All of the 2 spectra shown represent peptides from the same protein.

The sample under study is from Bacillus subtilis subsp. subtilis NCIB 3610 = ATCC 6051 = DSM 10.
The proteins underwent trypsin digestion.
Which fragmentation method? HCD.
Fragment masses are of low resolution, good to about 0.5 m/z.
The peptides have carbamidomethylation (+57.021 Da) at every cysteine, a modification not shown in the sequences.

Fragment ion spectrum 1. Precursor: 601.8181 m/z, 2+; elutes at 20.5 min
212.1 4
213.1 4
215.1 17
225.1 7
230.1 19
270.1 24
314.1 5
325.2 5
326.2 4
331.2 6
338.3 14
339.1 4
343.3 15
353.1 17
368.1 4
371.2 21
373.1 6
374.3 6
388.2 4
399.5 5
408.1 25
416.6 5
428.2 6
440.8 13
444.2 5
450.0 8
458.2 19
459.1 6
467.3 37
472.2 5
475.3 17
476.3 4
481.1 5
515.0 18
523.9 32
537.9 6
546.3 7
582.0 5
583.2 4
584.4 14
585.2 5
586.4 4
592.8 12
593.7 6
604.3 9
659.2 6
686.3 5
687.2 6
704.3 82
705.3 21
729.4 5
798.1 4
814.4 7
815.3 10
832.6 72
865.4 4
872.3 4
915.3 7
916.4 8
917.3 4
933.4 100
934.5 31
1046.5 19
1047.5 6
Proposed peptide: GVITQTGAHYR
Reliability: very strong
Explained peaks: y8 (933.4), y6 (704.3), y7 (832.6), y8 2+ (467.3), y9 2+ (523.9), y8 isotope (934.5), b3 (270.1), b4 (371.2), y6 isotope (705.3), y3-NH3 or y8-H2O 2+ (458.2), y9 (1046.5), y3 (475.3), b4-H2O or y6 2+ (353.1), a4 (343.3), y2 (338.3), precursor-H2O 2+ (592.8), y7-NH3 (815.3), y8-NH3 (916.4), y4 (546.3), y7-H2O (814.4), y9 isotope (1047.5), y6-H2O (686.3), y8-NH3 isotope (917.3), y3 isotope (476.3), b9 (865.4)

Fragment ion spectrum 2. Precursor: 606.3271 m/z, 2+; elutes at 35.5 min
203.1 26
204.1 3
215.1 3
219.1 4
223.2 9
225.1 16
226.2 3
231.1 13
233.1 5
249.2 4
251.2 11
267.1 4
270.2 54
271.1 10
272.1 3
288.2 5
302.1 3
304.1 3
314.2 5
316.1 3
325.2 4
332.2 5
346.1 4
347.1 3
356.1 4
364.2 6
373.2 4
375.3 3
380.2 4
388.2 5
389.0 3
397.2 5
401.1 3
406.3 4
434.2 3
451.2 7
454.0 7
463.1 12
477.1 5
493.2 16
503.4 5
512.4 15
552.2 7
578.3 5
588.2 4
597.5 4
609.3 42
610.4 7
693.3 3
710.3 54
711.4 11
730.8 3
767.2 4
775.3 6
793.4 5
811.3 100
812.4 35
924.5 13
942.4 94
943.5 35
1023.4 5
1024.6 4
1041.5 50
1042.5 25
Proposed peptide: AVVMTTGTYLR
Reliability: very strong
Explained peaks: y7 (811.3), y8 (942.4), b3 or y2-H2O (270.2), y6 (710.3), y9 (1041.5), y5 (609.3), y7 isotope (812.4), y8 isotope (943.5), y9 isotope (1042.5), y9-H2O 2+ (512.4), b9 or y8-H2O (924.5), y6 isotope (711.4), y5 isotope (610.4), y3 (451.2), y4 (552.2), y2 (288.2), y7-H2O (793.4), y9-H2O (1023.4), a4 (373.2), y3-NH3 (434.2), b4 (401.1), y6-NH3 (693.3)

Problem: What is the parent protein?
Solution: tRNA uridine 5-carboxymethylaminomethyl modification enzyme MnmG (mnmG, P25812).

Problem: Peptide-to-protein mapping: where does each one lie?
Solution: GVITQTGAHYR (138-148), AVVMTTGTYLR (151-161).

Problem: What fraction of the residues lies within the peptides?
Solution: They account for 22 of the protein's 628 residues (4%).